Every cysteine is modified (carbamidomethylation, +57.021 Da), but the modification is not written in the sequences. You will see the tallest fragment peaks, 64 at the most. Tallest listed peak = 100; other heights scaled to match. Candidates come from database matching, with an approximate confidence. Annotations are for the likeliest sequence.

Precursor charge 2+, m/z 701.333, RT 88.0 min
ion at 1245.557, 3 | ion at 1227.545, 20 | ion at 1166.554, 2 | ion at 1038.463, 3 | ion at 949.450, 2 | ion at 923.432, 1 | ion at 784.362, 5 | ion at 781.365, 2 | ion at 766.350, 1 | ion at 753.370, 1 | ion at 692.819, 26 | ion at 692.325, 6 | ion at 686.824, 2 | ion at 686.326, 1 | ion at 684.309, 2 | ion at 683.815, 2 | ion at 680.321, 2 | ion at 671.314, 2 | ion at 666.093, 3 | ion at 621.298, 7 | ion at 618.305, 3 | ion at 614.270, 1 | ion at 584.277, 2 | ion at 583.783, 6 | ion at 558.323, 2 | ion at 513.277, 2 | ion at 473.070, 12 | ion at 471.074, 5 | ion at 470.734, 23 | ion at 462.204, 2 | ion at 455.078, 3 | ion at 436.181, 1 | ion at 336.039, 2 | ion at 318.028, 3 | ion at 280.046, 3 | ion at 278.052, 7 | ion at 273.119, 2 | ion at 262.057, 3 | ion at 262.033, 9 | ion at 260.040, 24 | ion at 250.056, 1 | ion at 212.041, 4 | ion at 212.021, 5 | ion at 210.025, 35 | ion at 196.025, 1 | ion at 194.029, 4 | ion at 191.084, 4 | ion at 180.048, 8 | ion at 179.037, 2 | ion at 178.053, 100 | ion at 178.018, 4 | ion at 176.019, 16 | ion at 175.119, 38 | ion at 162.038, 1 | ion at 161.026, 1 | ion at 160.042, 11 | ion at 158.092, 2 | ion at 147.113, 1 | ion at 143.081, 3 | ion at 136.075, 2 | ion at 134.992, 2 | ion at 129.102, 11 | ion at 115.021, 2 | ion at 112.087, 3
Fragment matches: 112.087 [R-NH3 immonium] | 136.075 [Y immonium] | 158.092 [y1-NH3] | 175.119 [y1] | 191.084 [a2] | 273.119 [y2-NH3] | 436.181 [y3-NH3] | 462.204 [b4] | 470.734 [y7++] | 583.783 [y9-NH3++] | 614.270 [b10++] | 618.305 [b5] | 621.298 [y5] | 692.325 [precursor-H2O++] | 692.819 [precursor-NH3++] | 753.370 [a6] | 766.350 [y6-H2O] | 781.365 [b6] | 784.362 [y6] | 923.432 [y7-NH3] | 949.450 [b8] | 1038.463 [y8-NH3] | 1166.554 [y9-NH3] | 1227.545 [b10]
Candidates:
1. SMKDRYPAYDR, probability 0.99
Chemical formula: C60H92N18O19S; Matched intensity: 35%; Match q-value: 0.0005; Neutral mass: 1400.651 Da; Order not shown by the fragments: S1-D4, P7-A8, Y9-D10

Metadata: The digesting enzyme was trypsin. The mass spectrometer used for acquisition was Q Exactive.